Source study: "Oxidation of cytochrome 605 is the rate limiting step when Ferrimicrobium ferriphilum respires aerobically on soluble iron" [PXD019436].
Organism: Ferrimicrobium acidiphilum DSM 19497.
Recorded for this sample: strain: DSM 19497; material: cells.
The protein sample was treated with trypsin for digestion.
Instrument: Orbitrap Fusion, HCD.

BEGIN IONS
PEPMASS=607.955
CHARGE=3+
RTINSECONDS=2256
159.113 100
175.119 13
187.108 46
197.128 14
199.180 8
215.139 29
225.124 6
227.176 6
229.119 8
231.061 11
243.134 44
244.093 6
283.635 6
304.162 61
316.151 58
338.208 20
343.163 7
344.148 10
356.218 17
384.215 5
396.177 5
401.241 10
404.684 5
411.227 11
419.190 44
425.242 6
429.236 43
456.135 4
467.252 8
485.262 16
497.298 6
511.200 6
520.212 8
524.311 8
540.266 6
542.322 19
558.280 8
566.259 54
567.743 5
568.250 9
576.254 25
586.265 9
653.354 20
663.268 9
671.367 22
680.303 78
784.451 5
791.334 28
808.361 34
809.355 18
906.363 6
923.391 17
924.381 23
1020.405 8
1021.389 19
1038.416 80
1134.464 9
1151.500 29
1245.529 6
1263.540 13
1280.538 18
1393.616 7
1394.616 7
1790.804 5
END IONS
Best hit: SVEILELN[Deamidated]DQNFDER, probability 95%
PTMs: deamidation on N8
Formula: C77H120N20O31
Calculated monoisotopic mass: 1820.8428 Da
Matched intensity: 86%
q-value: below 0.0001
Measured neutral mass: 1820.843 Da
Assigned peaks: a2+ 159.11; y1+ 175.12; b2+ 187.11; internal IL-CO 199.18; internal EI-CO 215.14; internal EI-H2O 225.12; internal IL 227.18; internal VE 229.12; internal N[Deamidated]D 231.06; internal EI 243.13; internal DQ 244.09; y4++ 283.64; y2+ 304.16; b3+ 316.15; internal EIL-H2O 338.21; internal LN[Deamidated]D 344.15; internal EIL 356.22; a4+ 401.24; y6++ 404.68; b4-H2O+ 411.23; y3+ 419.19; b4+ 429.24; internal EILE 485.26; y8-NH3++ 511.20; b5-H2O+ 524.31; b5+ 542.32; y4+ 566.26; y9-NH3++ 567.74; y9++ 576.25; b6-H2O+ 653.35; b6+ 671.37; y5+ 680.30; b7+ 784.45; y6-NH3+ 791.33; y6+ 808.36; y7-NH3+ 906.36; y7+ 923.39; y8-H2O+ 1020.41; y8-NH3+ 1021.39; y8+ 1038.42; y9-NH3+ 1134.46; y9+ 1151.50; y10+ 1280.54; y11+ 1393.62; y11+ isotope 1394.62